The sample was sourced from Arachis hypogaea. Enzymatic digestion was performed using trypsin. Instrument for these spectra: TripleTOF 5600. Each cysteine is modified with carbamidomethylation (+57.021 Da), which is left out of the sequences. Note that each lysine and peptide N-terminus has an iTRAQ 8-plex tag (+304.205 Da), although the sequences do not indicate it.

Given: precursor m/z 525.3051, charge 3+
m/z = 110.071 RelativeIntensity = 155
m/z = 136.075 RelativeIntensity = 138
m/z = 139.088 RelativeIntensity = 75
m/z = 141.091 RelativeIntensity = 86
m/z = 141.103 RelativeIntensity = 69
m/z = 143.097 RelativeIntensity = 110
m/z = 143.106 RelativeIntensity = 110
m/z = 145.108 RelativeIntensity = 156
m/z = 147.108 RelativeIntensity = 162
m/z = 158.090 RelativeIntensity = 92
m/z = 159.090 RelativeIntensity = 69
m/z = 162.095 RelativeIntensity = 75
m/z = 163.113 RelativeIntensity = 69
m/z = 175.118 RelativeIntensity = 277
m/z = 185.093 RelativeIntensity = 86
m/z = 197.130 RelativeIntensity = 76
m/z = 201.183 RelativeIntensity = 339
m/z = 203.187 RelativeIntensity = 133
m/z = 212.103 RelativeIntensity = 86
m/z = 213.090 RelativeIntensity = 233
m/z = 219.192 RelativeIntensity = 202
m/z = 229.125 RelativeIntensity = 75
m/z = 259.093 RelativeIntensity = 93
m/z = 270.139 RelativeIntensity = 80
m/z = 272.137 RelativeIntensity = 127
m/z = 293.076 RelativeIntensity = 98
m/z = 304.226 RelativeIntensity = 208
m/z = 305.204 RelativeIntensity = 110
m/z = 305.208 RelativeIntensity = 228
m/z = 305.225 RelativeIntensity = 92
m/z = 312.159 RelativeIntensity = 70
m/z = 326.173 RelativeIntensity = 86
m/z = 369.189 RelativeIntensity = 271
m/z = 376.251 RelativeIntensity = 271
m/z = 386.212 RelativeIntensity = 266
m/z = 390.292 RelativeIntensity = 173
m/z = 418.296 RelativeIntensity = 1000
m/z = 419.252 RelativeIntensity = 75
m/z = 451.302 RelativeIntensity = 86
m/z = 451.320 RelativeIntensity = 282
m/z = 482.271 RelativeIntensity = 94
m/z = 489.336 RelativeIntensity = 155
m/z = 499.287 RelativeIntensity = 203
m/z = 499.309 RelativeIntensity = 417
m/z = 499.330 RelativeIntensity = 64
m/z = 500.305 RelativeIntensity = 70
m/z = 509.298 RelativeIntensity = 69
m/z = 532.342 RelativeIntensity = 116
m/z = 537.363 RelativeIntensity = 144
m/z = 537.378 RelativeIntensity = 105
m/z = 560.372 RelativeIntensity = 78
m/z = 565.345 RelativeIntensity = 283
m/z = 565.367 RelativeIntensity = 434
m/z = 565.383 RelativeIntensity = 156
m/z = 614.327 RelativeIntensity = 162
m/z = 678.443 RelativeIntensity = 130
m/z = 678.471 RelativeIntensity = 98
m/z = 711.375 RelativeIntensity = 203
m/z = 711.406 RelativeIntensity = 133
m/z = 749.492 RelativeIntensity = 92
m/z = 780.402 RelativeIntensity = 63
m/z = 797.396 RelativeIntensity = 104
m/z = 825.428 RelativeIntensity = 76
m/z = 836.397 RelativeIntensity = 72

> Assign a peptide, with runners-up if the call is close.
1. LFLANPDLPNR (very high, 99%)

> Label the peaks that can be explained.
y1+ 175.118
y3+ 386.212
y4+ 499.309
y5+ 614.327
y6+ 711.375
y7+ 825.428
b1+ 418.296
b2+ 565.367
b3+ 678.443
b4+ 749.492
y1-NH3+ 158.090
y2-NH3+ 272.137
y3-NH3+ 369.189
y4-NH3+ 482.271
a2+ 537.363
int PDL 326.173